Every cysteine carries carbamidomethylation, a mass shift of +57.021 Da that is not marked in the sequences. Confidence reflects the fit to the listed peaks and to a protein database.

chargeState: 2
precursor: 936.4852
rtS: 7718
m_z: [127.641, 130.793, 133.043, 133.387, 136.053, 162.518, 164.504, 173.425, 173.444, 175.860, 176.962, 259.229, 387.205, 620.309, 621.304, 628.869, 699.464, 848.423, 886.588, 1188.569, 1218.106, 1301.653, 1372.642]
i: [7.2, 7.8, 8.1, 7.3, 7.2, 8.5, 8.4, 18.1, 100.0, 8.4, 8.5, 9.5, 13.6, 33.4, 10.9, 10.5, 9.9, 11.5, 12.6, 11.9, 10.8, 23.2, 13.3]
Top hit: LLCLAGGPELDLPSSAMK
Confidence in the match: 60%
Annotated peaks:
620.309  y6
848.423  y8
1301.653  y13
387.205  b3
133.043  Imm-C(cam)

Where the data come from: This one is from Mus musculus. Conditions of this sample: material: testis lysate; treatment: SLX/SLXL1 antibody immunoprecipitation. The protein sample was treated with trypsin for digestion. Fragmentation: HCD.